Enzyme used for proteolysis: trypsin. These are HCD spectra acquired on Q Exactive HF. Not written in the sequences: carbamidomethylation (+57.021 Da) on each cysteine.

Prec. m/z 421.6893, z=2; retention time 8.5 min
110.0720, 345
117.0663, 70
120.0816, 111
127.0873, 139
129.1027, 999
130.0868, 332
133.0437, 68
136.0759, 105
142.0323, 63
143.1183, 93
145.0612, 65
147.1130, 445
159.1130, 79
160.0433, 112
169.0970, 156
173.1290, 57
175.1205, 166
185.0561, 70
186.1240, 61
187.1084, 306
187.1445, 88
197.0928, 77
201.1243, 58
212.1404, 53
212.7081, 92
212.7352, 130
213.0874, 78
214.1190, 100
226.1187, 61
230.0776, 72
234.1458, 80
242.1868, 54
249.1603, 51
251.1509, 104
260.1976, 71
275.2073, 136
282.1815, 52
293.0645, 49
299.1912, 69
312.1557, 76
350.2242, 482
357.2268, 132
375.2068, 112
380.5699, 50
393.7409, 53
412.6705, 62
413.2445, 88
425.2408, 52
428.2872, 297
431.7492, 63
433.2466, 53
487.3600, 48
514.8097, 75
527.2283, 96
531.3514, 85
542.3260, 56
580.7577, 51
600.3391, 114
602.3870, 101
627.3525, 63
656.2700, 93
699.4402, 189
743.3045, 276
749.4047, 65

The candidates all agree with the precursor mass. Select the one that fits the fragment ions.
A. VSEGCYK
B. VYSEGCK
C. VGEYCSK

Option A. Tally of matched b and y ions: 5 for A, 2 for B and 3 for C.

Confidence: highly likely
Interpreted peaks: 129.1027: y1-H2O, 130.0868: y1-NH3, 133.0437: imm. C(cam), 136.0759: imm. Y, 147.1130: y1, 159.1130: a2, 169.0970: b2-H2O, 187.1084: b2, 527.2283: y4, 656.2700: y5, 743.3045: y6